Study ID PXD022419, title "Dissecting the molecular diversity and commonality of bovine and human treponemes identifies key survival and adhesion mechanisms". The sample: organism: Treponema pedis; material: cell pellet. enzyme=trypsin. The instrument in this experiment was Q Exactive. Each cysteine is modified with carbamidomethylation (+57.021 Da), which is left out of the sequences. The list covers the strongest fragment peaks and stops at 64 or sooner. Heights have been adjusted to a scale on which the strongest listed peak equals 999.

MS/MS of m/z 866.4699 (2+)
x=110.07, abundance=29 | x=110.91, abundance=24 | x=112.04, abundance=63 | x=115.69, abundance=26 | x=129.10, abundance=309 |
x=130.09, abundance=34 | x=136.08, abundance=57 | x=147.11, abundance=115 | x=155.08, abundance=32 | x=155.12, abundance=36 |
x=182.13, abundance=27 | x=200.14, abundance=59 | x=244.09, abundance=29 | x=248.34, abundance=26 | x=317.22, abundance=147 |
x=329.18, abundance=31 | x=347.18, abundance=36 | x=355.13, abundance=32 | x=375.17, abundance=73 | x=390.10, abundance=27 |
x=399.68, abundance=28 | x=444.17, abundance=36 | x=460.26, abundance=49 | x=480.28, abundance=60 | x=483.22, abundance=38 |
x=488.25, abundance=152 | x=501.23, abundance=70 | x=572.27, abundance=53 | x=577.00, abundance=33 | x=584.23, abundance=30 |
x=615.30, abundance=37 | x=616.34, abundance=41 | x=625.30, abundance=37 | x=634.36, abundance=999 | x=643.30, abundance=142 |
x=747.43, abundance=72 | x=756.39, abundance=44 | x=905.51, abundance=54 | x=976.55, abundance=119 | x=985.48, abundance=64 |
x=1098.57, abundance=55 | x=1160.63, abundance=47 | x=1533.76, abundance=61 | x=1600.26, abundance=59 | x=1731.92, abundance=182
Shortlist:
1. KAEGDAAIASAIPGYGLK [0.99]
PTMs: none
Molecular formula: C77H126N20O25
Monoisotopic mass: 1730.9203 Da
Precursor error: +2.9 ppm
Matched intensity: 82%
Backbone bonds with an ion: 12 of 17
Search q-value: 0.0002
Neutral mass: 1730.925 Da
Stretches of unproven order: K1-A2, G4-D5, S10-A11, P13-G14, G16-L17
Labelled peaks: 147.11: y1 +K, 317.22: y3 +GL, 480.28: y4 +Y, 634.36: y6 +PG, 747.43: y7 +I, 905.51: y9 +SA, 976.55: y10 +A, 200.14: b2 +KA, 329.18: b3 +E, 501.23: b5 +GD, 572.27: b6 +A, 643.30: b7 +A, 756.39: b8 +I, 985.48: b11 +ASA, 1098.57: b12 +I, 129.10: y1-H2O, 130.09: y1-NH3, 182.13: b2-H2O, 483.22: b5-H2O, 625.30: b7-H2O, 615.30: a7, 1731.92: precursor, 155.08: internal-PG, 244.09: internal-GDA, 375.17: internal-PGYG, 488.25: internal-PGYGL, 136.08: imm. Y